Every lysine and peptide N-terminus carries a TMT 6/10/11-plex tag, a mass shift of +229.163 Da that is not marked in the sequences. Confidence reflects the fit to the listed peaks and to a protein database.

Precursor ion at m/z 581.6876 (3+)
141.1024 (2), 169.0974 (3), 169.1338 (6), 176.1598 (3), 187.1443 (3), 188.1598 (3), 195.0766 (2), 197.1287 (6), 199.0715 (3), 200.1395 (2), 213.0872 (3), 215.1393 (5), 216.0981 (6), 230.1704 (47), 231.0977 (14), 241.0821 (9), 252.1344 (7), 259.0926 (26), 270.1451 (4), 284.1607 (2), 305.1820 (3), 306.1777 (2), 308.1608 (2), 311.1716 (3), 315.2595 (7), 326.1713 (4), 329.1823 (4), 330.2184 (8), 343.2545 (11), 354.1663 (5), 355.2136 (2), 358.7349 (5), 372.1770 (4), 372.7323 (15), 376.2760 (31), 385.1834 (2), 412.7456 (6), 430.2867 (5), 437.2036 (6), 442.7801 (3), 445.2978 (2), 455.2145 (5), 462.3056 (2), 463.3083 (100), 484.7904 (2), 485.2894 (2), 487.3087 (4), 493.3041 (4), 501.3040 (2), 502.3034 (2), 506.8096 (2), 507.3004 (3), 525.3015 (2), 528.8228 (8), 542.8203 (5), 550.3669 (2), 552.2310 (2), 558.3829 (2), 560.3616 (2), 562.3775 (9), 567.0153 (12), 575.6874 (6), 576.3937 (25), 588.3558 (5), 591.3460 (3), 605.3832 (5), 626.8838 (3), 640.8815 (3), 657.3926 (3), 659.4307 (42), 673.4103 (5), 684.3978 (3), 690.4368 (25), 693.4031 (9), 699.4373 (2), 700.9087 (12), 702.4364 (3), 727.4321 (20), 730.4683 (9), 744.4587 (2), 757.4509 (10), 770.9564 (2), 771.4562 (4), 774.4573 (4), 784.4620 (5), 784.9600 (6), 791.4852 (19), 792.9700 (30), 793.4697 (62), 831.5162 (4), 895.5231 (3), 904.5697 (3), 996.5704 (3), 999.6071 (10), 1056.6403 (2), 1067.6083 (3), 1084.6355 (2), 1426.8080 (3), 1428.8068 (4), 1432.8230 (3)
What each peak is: 376.2760 is y1 +K; 463.3083 is y2 +S; 562.3775 is y3 +V; 659.4307 is y4 +P; 330.2184 is y4^2; 730.4683 is y5 +A; 831.5162 is y6 +T; 999.6071 is y8 +PA; 657.3926 is y11^2 +GTR; 700.9087 is y12^2 +S; 343.2545 is b1 +L; 430.2867 is b2 +S; 487.3087 is b3 +G; 588.3558 is b4 +T; 744.4587 is b5 +R; 372.7323 is b5^2; 507.3004 is b8^2 +PAT; 1084.6355 is b9 +A; 542.8203 is b9^2; 591.3460 is b10^2 +P; 640.8815 is b11^2 +V; 684.3978 is b12^2 +S; 445.2978 is y2-H2O; 727.4321 is b5-NH3; 412.7456 is b6-NH3^2; 895.5231 is b7-NH3; 996.5704 is b8-NH3; 1067.6083 is b9-NH3; 315.2595 is a1; 560.3616 is a4; 1056.6403 is a9; 575.6874 is precursor-H2O^3; 141.1024 is internal PA-CO; 169.0974 is internal PA; 169.1338 is internal PV-CO; 197.1287 is internal PV; 252.1344 is internal PAT-H2O; 270.1451 is internal PAT; 284.1607 is internal PVS; 230.1704 is cleaved tag
Candidates:
1. LSGTRPATAPVSK: 99%
Modifications: only the fixed ones
Chemical formula: C71[13C]8H137N19[15N]2O22
Intensity explained: 51%
Backbone bonds with an ion: 11 of 12
Protein match: 205 kDa microtubule-associated protein (Map205, P23226)
Protein positions: 889-901
Protein's organism: Drosophila melanogaster
Precursor neutral mass: 1742.041 Da

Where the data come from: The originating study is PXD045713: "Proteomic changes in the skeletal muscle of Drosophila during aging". This sample is of Drosophila melanogaster origin. Conditions of this sample: run type: fraction series; strain: w1118; material: thorax (skeletal muscle), male; mixed conditions: age 1 week and 8 weeks; fraction: 1. Peptides were produced with trypsin as the protease. Acquired on Orbitrap Fusion with HCD.